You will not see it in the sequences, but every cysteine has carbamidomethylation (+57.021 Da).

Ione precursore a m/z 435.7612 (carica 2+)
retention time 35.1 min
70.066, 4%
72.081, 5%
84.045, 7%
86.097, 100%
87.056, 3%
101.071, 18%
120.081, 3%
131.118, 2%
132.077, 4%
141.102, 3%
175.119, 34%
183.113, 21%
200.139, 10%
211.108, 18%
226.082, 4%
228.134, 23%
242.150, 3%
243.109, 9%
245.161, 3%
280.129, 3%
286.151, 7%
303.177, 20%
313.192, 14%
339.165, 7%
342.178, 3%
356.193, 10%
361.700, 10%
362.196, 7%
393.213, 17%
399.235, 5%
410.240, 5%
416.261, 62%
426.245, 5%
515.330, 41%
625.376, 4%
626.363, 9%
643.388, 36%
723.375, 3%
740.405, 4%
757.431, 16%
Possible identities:
#1 LNQVLQR: 0.99
Formula: C37H67N13O11; Calculated mass: 869.5083 Da; Mass error: -0.5 ppm; Matched intensity: 80%; Backbone bonds with an ion: 6 of 6; Protein's organism: Segatella baroniae; Order taken from the database: none
Annotation: {"y1": 175.119, "y2": 303.177, "y3": 416.261, "y4": 515.330, "y5": 643.388, "y6": 757.431, "b2": 228.134, "b3": 356.193, "y2-NH3": 286.151, "y3-NH3": 399.235, "y5-NH3": 626.363, "y6-NH3": 740.405, "b2-NH3": 211.108, "b3-NH3": 339.165, "a2": 200.139, "int(LQ)": 242.150, "int(NQ)": 243.109, "int(NQV)": 342.178, "immonium V": 72.081, "immonium Q-NH3": 84.045, "immonium L/I": 86.097, "immonium N": 87.056, "immonium Q": 101.071}

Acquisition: The sample was prepared from Segatella baroniae B14. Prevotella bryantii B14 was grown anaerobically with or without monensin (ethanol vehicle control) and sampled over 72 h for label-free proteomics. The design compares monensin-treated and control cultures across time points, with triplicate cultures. Sample details: strain: B14; material: cells; medium: M2-B. Proteolysis: trypsin. Fragmentation was carried out by HCD, with Q Exactive HF as the instrument.